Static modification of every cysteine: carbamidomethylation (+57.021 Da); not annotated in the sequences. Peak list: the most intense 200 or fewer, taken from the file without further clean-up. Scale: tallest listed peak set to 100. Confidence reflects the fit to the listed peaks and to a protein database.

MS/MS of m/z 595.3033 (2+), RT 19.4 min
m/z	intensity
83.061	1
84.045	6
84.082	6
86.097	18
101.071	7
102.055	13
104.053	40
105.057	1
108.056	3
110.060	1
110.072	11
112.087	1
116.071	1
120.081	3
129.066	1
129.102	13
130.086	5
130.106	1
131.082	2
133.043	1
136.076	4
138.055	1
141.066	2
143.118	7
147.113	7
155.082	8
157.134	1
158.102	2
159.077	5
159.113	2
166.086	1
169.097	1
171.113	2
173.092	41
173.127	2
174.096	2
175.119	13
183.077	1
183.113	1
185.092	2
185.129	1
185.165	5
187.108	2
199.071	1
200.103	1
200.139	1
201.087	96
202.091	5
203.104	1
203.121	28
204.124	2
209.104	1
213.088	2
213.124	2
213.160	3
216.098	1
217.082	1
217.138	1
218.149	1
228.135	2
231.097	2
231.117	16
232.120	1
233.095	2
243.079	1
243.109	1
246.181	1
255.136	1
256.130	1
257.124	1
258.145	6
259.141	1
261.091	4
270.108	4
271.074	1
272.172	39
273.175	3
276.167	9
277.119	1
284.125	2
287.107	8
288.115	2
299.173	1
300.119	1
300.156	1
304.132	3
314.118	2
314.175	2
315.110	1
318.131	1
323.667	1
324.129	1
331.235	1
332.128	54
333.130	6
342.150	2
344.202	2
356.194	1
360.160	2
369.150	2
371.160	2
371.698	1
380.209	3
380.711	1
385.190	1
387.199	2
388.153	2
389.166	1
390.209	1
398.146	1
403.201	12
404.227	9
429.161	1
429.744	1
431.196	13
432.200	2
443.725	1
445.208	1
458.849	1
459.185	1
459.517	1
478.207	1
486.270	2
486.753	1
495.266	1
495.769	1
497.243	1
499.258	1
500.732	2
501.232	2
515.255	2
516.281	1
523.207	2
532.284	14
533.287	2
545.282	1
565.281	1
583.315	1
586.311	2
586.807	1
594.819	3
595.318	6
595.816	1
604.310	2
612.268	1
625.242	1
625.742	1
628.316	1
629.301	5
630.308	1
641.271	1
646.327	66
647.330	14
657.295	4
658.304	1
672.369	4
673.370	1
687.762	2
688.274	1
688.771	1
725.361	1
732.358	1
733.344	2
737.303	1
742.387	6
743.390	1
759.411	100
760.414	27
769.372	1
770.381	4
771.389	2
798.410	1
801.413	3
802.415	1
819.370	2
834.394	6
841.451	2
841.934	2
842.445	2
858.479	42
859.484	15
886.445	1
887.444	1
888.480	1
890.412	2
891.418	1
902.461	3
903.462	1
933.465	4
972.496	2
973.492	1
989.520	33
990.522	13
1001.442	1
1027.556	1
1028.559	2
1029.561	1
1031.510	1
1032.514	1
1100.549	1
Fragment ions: 759.411 y6; 201.087 b2; 646.327 y5; 332.128 b3; 858.479 y7; 173.092 a2; 104.053 Imm-M; 989.520 y8; 203.121 internal MV-CO; 760.414 y6 13C; 86.097 Imm-L/I; 231.117 internal MV; 859.484 y7 13C; 647.330 y5 13C; 532.284 y4; 102.055 Imm-E; 175.119 y1; 431.196 b4; 990.522 y8 13C; 403.201 a4; 404.227 y3; 276.167 y2; 101.071 Imm-Q; 742.387 y6-NH3; 84.045 Imm-E-H2O; 333.130 b3 13C; 629.301 y5-NH3; 185.165 internal VI-CO; 202.091 b2 13C; 261.091 internal EM; 213.160 internal VI; 304.132 a3; 380.209 y6^2; 342.150 internal EMV-H2O; 387.199 y3-NH3; 432.200 b4 13C; 360.160 internal EMV; 515.255 y4-NH3; 533.287 y4 13C; 841.451 y7-NH3; 233.095 internal EM-CO; 228.135 internal IN; 174.096 a2 13C; 344.202 internal MVI; 972.496 y8-NH3; 204.124 internal MV-CO 13C; 314.118 b3-H2O; 842.445 y7-NH3 13C; 743.390 y6-NH3 13C; 630.308 y5-NH3 13C; 232.120 internal MV 13C; 429.744 y7^2; 1100.549 y9-H2O; 495.266 y8^2; 371.698 y6-NH3^2; 243.109 internal NQ; 486.753 y8-NH3^2; 112.087 Imm-R-NH3; 183.077 b2-H2O; 200.139 internal IN-CO; 973.492 y8-NH3 13C; 323.667 y5^2; 380.711 y6^2 13C; 356.194 internal INQ; 257.124 internal QQ; 243.079 internal EM-H2O; 259.141 y2-NH3; 628.316 y5-H2O; 495.769 y8^2 13C; 105.057 Imm-M 13C
Call: AEMVINQQTR [99%]
PTMs: none
Elemental formula: C48H84N16O17S
Theoretical neutral mass: 1188.5921 Da
Bonds covered: 8 of 9
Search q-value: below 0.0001
Order not shown by the fragments: A1-E2
Probable second peptide in the scan: GIQADDEEIAK (2+, m/z 594.79): 147.113 y1; 171.113 b2; 218.149 y2; 299.173 b3; 331.235 y3; 819.370 y7; 890.412 y8

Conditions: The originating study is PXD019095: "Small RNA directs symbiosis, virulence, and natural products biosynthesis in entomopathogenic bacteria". The analysed material came from Photorhabdus laumondii. Enzyme: trypsin. The spectra were recorded on Q Exactive.